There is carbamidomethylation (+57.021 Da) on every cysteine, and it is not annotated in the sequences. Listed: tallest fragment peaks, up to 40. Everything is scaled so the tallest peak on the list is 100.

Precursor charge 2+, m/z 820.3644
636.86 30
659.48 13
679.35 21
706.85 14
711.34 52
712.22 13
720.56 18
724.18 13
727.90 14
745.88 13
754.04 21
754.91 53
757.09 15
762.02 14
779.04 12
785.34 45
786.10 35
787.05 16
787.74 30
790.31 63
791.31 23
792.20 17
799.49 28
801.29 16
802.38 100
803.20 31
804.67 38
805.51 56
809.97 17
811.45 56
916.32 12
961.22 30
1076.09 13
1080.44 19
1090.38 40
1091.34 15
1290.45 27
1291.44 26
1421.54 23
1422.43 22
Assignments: y6 679.35 | b9 961.22 | b10 1090.38 | b12 1290.45 | b13 1421.54 | precursor-H2O^2 811.45 | b10 iso1 1091.34 | b12 iso1 1291.44 | b13 iso1 1422.43
Likeliest peptide: ALGCSDDEIESLMSI (fairly confident, 90%)
Modified residues: only the fixed ones
Chemical formula: C66H110N16O28S2
Cleavages seen: 4 of 14
Taxon: Eubacterium limosum
Neutral mass: 1638.714 Da
Residues whose order the peaks leave open: A1-I9, S11-L12, S14-I15

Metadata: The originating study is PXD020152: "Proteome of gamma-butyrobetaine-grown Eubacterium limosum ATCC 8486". The sample originates from Eubacterium limosum. Conditions of this sample: strain: ATCC 8486; genome: CP019962.1; material: cells; treatment: gamma-butyrobetaine as growth substrate; dose: 50 mM; medium: defined anaerobic low salt medium. Proteolytic enzyme: trypsin. Source instrument: Orbitrap Fusion. The fragment scans are low resolution (about ±0.5 m/z).